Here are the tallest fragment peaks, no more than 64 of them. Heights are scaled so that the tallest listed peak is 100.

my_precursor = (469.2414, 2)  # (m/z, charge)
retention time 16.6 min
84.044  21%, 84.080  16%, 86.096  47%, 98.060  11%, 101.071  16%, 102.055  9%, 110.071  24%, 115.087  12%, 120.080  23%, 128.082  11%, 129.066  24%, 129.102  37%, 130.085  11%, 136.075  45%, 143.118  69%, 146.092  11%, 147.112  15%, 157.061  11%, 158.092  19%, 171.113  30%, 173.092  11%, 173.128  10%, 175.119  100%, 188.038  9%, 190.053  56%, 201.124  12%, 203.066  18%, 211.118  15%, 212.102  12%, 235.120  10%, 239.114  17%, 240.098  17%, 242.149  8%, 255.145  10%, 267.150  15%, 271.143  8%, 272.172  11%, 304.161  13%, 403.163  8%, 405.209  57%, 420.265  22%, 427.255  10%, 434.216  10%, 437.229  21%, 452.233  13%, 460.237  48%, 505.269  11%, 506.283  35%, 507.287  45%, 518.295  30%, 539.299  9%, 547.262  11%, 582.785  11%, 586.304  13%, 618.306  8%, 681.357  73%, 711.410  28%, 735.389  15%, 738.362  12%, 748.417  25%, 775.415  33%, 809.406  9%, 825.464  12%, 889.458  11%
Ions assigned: 175.12 (y1), 304.16 (y2), 405.21 (y3), 518.30 (y4), 681.36 (y5), 158.09 (y1-NH3), 239.11 (b2-H2O), 240.10 (b2-NH3), 403.16 (b3-NH3), 101.07 (a1), 460.24 (prec-H2O++), 84.04 (imm E-H2O), 86.10 (imm L/I), 102.06 (imm E), 136.08 (imm Y)
Peptide matches:
* QQYITER (confident)
PTMs: none
Chemical formula: C40H64N12O14
Calculated monoisotopic mass: 936.4665 Da
Matched intensity: 37%
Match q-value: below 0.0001
Source protein: Tetratricopeptide repeat-containing protein (TGME49_287480, S8GH21)
Protein positions: 417-423
Organism: Toxoplasma gondii
Residues the ladder does not order: none

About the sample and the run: The sample is from Toxoplasma gondii ME49. Sample conditions: strain: ME49; extract: in-gel tryptic digest. enzyme=trypsin. For these measurements the instrument was Orbitrap Eclipse.